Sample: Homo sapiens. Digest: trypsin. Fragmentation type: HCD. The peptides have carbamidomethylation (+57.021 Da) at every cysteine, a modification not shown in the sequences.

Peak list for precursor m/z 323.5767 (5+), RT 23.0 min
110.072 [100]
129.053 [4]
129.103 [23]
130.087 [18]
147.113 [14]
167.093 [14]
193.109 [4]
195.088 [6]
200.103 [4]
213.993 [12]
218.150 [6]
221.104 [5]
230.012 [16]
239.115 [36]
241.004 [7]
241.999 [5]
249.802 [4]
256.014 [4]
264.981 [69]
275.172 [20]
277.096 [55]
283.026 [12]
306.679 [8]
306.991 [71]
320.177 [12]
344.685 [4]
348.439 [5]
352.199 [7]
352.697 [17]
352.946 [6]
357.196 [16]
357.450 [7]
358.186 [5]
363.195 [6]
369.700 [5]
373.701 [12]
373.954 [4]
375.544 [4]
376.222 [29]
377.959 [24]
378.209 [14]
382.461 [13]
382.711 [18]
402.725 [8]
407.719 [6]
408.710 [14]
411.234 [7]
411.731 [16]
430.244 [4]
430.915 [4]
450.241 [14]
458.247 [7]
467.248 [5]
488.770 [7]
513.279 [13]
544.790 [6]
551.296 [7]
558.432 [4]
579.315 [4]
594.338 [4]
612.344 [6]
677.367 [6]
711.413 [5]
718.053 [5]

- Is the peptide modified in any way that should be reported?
  Negative.

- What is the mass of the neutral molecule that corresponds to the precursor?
  Multiplying (m/z − 1.00728) by 5 gives a neutral mass of 1612.847 Da.

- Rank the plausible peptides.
  STHLAQHQVVHTGAK (confidence 99%)

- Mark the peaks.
  110.07 is Imm-H, 129.10 is y1-H2O, 130.09 is y1-NH3, 147.11 is y1, 218.15 is y2, 275.17 is y3, 306.68 is y6 2+, 352.20 is internal THL, 376.22 is y4, 411.23 is y8-H2O 2+, 411.73 is y8-NH3 2+, 430.24 is y12 3+, 488.77 is y9 2+, 513.28 is y5, 551.30 is b10 2+, 579.32 is y11-H2O 2+, 594.34 is y6-H2O, 612.34 is y6, 711.41 is y7

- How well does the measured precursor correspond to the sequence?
  Using the theoretical m/z of 323.5760, one obtains an error of +2.3 ppm.

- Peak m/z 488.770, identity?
  The peak at m/z 488.770 is y9 2+: the last 9 residues (HQVVHTGAK), charge 2+.

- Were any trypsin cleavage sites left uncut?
  None present.